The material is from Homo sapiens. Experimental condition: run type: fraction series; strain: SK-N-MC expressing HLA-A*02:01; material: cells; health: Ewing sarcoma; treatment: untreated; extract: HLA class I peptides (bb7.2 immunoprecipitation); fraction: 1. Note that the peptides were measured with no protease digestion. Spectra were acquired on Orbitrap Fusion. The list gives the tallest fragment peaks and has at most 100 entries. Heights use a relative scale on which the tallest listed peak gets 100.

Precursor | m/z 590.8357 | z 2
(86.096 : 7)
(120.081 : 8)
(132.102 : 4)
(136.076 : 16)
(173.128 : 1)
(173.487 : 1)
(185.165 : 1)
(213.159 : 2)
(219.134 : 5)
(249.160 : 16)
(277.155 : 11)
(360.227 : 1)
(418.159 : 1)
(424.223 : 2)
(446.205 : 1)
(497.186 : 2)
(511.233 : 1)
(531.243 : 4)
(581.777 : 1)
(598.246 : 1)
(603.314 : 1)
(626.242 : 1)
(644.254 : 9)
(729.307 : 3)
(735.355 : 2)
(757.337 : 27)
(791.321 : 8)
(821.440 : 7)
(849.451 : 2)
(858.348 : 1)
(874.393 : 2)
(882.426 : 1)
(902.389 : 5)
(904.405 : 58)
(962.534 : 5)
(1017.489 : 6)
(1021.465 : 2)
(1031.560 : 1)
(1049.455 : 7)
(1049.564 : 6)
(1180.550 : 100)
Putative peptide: VLFPATGYLSI
ID confidence: very strong
Modifications: none | Theoretical neutral mass: 1179.6540 Da | Intensity explained: 19% | Source protein: Fatty acid synthase (FASN, P49327) | Organism: Homo sapiens | Precursor neutral mass: 1179.657 Da
Ion assignments: 86.096 is Imm-L/I, 120.081 is Imm-F, 132.102 is y1, 136.076 is Imm-Y, 185.165 is a2, 213.159 is b2, 219.134 is y2, 360.227 is b3, 821.440 is y8, 849.451 is b8, 962.534 is b9, 1031.560 is b10-H2O, 1049.564 is b10